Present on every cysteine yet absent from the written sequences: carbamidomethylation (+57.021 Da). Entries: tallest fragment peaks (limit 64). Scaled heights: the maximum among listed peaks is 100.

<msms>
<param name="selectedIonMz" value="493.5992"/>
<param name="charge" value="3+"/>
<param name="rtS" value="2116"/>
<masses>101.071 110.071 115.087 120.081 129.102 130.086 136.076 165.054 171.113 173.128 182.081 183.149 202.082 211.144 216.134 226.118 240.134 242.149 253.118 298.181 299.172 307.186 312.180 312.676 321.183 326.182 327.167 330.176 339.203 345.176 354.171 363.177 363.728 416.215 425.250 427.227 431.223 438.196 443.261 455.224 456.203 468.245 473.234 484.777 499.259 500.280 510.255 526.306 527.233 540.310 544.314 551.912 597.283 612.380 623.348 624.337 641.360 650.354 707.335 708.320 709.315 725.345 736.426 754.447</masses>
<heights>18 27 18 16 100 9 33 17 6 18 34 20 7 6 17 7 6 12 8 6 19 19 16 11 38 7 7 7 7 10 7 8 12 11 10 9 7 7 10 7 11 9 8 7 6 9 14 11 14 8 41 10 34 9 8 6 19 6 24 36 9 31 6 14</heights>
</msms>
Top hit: SNKITPIQSKEAY
Certainty: 99%
Mods: none | Chemical formula: C65H107N17O22 | Monoisotopic mass: 1477.7777 Da | Intensity explained: 56% | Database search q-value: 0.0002 | Source protein: Adenylate kinase 4, mitochondrial (AK4, P27144) | Observed mass: 1477.776 Da
Fragment assignments: 101.071 = Q immonium, 136.076 = Y immonium, 182.081 = y1, 183.149 = PI-CO internal, 202.082 = b2, 211.144 = PI internal, 216.134 = SK internal, 242.149 = IQ internal, 253.118 = y2, 312.180 = b6-H2O++, 321.183 = b6++, 327.167 = SKE-H2O internal, 330.176 = b3, 339.203 = PIQ internal, 345.176 = SKE internal, 354.171 = y6-H2O++, 363.177 = y6++, 416.215 = SKEA internal, 425.250 = b4-H2O, 443.261 = b4, 468.245 = y8++, 473.234 = QSKE internal, 510.255 = y4, 540.310 = b10-H2O++, 544.314 = b5, 597.283 = y5, 623.348 = b6-H2O, 624.337 = b6-NH3, 641.360 = b6, 707.335 = y6-H2O, 708.320 = y6-NH3, 725.345 = y6, 754.447 = b7

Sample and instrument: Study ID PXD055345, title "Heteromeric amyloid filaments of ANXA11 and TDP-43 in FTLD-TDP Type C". Species sampled: Homo sapiens. Sample details: material: prefrontal cortex, sarkosyl-insoluble filament extract; clinical group: FTLD-TDP type C; extract: sarkosyl-insoluble, chymotrypsin digest; fraction: 4. Cleaved with chymotrypsin. Spectra from Q Exactive Plus, fragmentation method HCD.